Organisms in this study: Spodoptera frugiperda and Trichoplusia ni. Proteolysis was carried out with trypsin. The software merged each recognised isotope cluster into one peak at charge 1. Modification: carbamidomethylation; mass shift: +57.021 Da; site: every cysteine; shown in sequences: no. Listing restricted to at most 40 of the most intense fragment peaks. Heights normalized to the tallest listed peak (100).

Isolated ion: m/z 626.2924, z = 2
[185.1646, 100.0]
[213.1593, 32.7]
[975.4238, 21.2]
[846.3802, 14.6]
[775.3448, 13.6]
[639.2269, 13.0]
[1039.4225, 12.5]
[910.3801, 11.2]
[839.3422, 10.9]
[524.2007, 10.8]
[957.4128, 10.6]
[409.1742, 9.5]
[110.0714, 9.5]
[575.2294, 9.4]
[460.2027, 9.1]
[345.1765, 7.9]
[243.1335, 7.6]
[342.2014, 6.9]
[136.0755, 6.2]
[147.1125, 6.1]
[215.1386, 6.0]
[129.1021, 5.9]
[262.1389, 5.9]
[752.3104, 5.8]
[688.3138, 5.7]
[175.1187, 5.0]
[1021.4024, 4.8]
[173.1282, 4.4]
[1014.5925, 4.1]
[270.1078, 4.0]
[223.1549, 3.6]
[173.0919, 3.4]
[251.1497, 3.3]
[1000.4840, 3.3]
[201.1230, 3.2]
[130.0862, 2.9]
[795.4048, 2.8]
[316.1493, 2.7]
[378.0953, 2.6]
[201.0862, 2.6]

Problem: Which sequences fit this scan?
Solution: {"VIEASLDDM(ox)DK": "99%"}

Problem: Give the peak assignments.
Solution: {"129.1021": "y_1-H2O+", "130.0862": "y_1-NH3+", "147.1125": "y_1+", "173.0919": "int. EA-CO", "173.1282": "int. SL-CO", "185.1646": "a_2+", "201.0862": "int. EA", "201.1230": "int. SL", "213.1593": "b_2+", "215.1386": "int. IE-CO", "243.1335": "int. IE", "262.1389": "y_2+", "316.1493": "int. SLD", "342.2014": "b_3+", "345.1765": "y_3-CH4SO+", "378.0953": "int. DDM(ox)", "409.1742": "y_3+", "460.2027": "y_4-CH4SO+", "524.2007": "y_4+", "575.2294": "y_5-CH4SO+", "639.2269": "y_5+", "688.3138": "y_6-CH4SO+", "752.3104": "y_6+", "775.3448": "y_7-CH4SO+", "839.3422": "y_7+", "846.3802": "y_8-CH4SO+", "910.3801": "y_8+", "975.4238": "y_9-CH4SO+", "1021.4024": "y_9-H2O+", "1039.4225": "y_9+"}